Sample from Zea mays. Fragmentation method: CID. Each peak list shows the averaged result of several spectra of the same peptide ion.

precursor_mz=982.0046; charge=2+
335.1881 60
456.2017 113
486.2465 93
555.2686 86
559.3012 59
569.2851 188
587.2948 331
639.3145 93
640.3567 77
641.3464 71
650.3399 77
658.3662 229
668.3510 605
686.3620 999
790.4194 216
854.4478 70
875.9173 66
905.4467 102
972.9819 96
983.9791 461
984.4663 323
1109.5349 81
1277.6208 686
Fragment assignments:
335.1881 → y3+ +TSK
790.4194 → y8+
905.4467 → y9+ +D
1109.5349 → y11+ +GF
555.2686 → y11++
1277.6208 → y13+ +PA
639.3145 → y13++
875.9173 → y18++
486.2465 → b5+
587.2948 → b6+ +T
686.3620 → b7+ +V
854.4478 → b9+ +PA
569.2851 → b6-H2O+
668.3510 → b7-H2O+
559.3012 → a6+
658.3662 → a7+
972.9819 → precursor-H2O++
First choice: LVGTDTVPAGFDPTTGVTSK
How sure: probable, 90%
Modified residues: none | Matched intensity: 78% | Cleavages seen: 8 of 19